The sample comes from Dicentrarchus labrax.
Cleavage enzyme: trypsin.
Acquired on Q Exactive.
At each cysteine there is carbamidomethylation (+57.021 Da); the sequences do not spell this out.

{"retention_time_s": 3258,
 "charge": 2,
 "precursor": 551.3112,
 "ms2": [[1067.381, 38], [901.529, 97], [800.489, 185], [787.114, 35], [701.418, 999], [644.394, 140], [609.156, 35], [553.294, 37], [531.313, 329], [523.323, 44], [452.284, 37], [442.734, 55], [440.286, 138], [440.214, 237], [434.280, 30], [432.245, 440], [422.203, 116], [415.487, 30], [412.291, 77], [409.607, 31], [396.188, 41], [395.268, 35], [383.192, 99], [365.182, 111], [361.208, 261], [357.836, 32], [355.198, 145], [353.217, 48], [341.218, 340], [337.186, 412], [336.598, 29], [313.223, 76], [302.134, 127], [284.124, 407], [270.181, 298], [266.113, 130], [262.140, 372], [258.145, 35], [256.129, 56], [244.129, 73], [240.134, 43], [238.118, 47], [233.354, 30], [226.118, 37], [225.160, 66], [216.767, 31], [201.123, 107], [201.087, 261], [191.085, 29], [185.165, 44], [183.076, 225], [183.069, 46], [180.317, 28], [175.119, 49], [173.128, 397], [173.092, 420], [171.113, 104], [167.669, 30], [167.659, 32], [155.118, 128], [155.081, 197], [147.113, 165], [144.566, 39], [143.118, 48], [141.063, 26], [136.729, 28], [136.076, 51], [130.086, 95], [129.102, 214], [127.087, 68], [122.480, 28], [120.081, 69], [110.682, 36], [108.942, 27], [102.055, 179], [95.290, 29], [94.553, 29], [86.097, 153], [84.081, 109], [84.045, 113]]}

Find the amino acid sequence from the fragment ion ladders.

Given a precursor m/z of 551.3112 and a charge of 2+, the neutral mass equals 1100.608 Da.

y ladder from the C-terminus, baseline water + proton = 19.018:
y1 147.113: +128.095 = K
y2 262.140: +115.027 = D
y3 361.208: +99.068 = V
y4 432.245: +71.037 = A
y5 531.313: +99.068 = V
y6 644.394: +113.081 = L/I
y7 701.418: +57.024 = G
y8 800.489: +99.071 = V
y9 901.529: +101.040 = T
Delta mass, final y ion to intact peptide (MH+): 200.09 = a gap, perhaps A + E

b ladder from the N-terminus, baseline proton = 1.007:
b2 201.087: +200.080 = a gap, perhaps A + E
b3 302.134: +101.047 = T

Reading, N- to C-terminus: <200.080>TVGLVAVDK (unresolved stretches are given as masses). Mass does not tell L from I, so L stands for either.

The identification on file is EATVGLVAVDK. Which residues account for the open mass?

EA weighs 200.080, for the gap of 200.080.
Calculated mass 1100.608 Da; observed 1100.608 Da.

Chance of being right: 99%
Labelled peaks: 84.045 is imm E-H2O, 84.081 is imm K-NH3, 86.097 is imm L/I, 102.055 is a1+, 129.102 is y1-H2O+, 130.086 is y1-NH3+, 143.118 is int. GL-CO, 147.113 is y1+, 171.113 is int. GL, 173.092 is a2+, 173.128 is int. TV-CO, 183.076 is b2-H2O+, 201.087 is b2+, 201.123 is int. TV, 240.134 is int. TVG-H2O, 244.129 is y2-H2O+, 258.145 is int. TVG, 262.140 is y2+, 270.181 is int. VGL, 284.124 is b3-H2O+, 302.134 is b3+, 341.218 is int. GLVA, 361.208 is y3+, 383.192 is b4-H2O+, 432.245 is y4+, 440.214 is b5-H2O+, 531.313 is y5+, 553.294 is b6-H2O+, 644.394 is y6+, 701.418 is y7+, 800.489 is y8+, 901.529 is y9+